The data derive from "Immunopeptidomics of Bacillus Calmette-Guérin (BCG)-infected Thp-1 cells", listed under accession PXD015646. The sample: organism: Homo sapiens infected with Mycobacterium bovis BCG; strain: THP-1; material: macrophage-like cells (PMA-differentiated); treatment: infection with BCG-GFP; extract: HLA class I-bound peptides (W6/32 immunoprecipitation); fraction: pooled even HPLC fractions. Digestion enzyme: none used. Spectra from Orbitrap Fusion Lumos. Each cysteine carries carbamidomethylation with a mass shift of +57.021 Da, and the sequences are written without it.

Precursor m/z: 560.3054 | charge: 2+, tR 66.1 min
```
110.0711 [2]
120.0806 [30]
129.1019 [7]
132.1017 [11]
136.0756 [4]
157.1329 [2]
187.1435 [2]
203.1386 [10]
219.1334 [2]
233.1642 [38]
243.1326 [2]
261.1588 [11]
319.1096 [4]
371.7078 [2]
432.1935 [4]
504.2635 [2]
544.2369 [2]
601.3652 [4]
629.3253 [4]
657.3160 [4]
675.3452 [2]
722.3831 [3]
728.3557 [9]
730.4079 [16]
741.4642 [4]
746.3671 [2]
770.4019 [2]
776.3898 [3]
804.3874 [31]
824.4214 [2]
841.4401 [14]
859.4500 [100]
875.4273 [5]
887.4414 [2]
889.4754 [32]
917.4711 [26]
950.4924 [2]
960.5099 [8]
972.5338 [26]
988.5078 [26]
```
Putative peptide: FLEEREIAL, firm
PTMs: none | Precursor mass error: -0.8 ppm | Share of listed intensity explained: 85% | Bond coverage: 8 of 8 | Observed mass: 1118.596 Da
Fragment matches:
- immonium F, 120.0806
- y_1, 132.1017
- y_2, 203.1386
- a_2, 233.1642
- internal LE, 243.1326
- b_2, 261.1588
- internal EERE, 544.2369
- y_5, 601.3652
- b_5, 675.3452
- y_6, 730.4079
- a_6, 776.3898
- b_6, 804.3874
- y_7-H2O, 841.4401
- y_7, 859.4500
- a_7, 889.4754
- b_7, 917.4711
- a_8, 960.5099
- y_8, 972.5338
- b_8, 988.5078